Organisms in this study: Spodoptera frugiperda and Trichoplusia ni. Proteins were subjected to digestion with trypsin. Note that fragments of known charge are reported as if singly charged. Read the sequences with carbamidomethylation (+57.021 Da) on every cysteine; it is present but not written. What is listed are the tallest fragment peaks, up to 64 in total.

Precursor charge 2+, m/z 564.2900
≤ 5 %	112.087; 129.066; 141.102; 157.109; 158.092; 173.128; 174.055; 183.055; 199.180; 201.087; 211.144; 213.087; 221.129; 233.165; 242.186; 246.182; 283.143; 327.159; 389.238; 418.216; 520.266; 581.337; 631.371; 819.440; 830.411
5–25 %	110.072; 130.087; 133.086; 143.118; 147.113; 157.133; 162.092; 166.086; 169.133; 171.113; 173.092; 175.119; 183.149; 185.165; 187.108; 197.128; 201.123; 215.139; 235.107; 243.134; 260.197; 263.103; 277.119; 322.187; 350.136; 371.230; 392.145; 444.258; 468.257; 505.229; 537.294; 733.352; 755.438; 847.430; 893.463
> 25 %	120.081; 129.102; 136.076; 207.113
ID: SFDFEIELK, 90%
Mods: none | Elemental formula: C53H78N10O17 | Calculated mass: 1126.5546 Da | Mass error: +9.6 ppm | Backbone bonds with an ion: 6 of 8 | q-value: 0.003 | Neutral mass: 1126.565 Da
Ions assigned:
120.081,imm F
129.102,y1-H2O
130.087,y1-NH3
147.113,y1
207.113,a2
215.139,int(EI-CO)
235.107,b2
242.186,y2-H2O
243.134,int(EI)
260.197,y2
263.103,int(FD)
277.119,int(FE)
350.136,b3
371.230,y3-H2O
389.238,y3
392.145,int(DFE)
505.229,int(DFEI)
631.371,y5
893.463,y7